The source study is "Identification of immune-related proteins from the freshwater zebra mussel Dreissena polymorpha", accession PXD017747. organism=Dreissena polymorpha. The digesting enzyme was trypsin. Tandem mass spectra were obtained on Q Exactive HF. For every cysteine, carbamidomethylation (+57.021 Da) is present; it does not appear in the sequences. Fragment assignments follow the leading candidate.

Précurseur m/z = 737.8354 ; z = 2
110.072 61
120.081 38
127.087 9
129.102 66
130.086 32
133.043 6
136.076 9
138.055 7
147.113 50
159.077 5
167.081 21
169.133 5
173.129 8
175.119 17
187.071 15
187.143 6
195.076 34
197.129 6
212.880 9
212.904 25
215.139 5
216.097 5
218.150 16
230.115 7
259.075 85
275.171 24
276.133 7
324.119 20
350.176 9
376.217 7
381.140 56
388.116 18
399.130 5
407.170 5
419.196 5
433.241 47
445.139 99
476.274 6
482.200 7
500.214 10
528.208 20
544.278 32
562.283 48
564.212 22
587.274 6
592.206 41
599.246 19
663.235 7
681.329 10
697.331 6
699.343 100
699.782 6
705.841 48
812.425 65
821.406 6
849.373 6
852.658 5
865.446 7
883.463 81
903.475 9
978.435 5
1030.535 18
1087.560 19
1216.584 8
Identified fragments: y7 at 699.343 | b4 at 445.139 | b2 at 259.075 | y9 at 883.463 | y1-H2O at 129.102 | y8 at 812.425 | H immonium at 110.072 | b4-CH4SO at 381.140 | y1 at 147.113 | y6 at 562.283 | y5 at 433.241 | b5 at 592.206 | F immonium at 120.081 | b2-CH4SO at 195.076 | y1-NH3 at 130.086 | y11++ at 544.278 | y3 at 275.171 | a5 at 564.212 | b5-CH4SO at 528.208 | b3-CH4SO at 324.119 | y11 at 1087.560 | b6-CH4SO at 599.246 | b3 at 388.116 | y10 at 1030.535 | y2 at 218.150 | EG internal at 187.071 | y7-H2O at 681.329 | y7++ at 350.176 | y12 at 1216.584 | y4 at 376.217 | GFA internal at 276.133 | TGA internal at 230.115 | y9-H2O at 865.446 | b9-CH4SO at 978.435 | GT internal at 159.077 | GTG internal at 216.097
ID: [Gln->pyro-Glu]-QM[Oxidation]EGFALHEGTGAK
Assignment confidence: confident, 99%
Molecular formula: C63H95N17O22S
Monoisotopic mass: 1473.6558 Da
Error: +0.3 ppm
Intensity explained: 81%
Bond coverage: 12 of 13
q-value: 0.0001
Observed mass: 1473.656 Da